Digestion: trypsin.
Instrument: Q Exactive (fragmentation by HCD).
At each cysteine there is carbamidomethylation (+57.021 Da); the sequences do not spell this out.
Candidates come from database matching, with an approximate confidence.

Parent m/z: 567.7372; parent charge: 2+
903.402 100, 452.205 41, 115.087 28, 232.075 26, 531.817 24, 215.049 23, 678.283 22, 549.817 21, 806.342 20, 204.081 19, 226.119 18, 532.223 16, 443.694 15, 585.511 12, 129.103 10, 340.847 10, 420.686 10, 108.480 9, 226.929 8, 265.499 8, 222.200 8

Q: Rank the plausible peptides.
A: ACPQEQCNK, 0.99

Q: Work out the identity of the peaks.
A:
y5+	678.283
y6+	806.342
y7+	903.402
y7++	452.205
y8++	532.223
b2+	232.075
y1-H2O+	129.103
y7-NH3++	443.694
a2+	204.081
internal PQ	226.119